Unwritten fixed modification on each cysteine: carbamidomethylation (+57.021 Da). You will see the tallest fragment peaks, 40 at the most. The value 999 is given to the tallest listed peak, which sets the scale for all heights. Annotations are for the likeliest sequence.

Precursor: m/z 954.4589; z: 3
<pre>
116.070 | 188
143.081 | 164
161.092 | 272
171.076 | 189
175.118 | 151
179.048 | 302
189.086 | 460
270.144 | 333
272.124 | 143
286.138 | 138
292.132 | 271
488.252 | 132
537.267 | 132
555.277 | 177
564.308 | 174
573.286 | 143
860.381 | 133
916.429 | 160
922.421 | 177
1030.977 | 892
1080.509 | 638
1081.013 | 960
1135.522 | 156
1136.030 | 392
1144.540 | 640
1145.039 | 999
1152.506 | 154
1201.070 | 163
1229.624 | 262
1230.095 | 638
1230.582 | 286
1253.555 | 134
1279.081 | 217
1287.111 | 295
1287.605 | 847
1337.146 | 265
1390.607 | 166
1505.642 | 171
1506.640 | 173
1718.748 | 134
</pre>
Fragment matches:
mz,ion
175.118,y1 +R
564.308,y4 +ELF
922.421,y7 +NED
1152.506,y9 +TE
1253.555,y10 +T
1390.607,y11 +H
1505.642,y12 +D
1718.748,y14 +NV
916.429,y15++ +L
1030.977,y17++ +TQ
1080.509,y18++ +V
1144.540,y19++ +Q
1201.070,y20++ +L
1287.111,y22++ +DG
189.086,b2 +ST
573.286,b6
1135.522,y19-H2O++
1136.030,y19-NH3++
171.076,b2-H2O
270.144,b3-H2O
555.277,b6-H2O
161.092,a2
272.124,int. VDG
286.138,int. DGL
1081.013,y18++ 13C
1145.039,y19++ 13C
1287.605,y22++ 13C
1506.640,y12 13C
Top candidate: STVDGLQVTQLNVDHTTENEDELFR via the M+1 peak [highly likely, 90%]
Mods: none; Formula: C120H190N34O47; Intensity explained: 76%; Bond coverage: 15 of 24; From protein: TGF-beta-activated kinase 1 and MAP3K7-binding protein 1 (TAB1, Q15750); Protein's organism: Homo sapiens; Measured neutral mass: 2860.355 Da (M+1 peak)

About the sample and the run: Species of origin: Homo sapiens. Recorded for this sample: fraction: 02. The protein sample was treated with trypsin for digestion. Fragmented using HCD.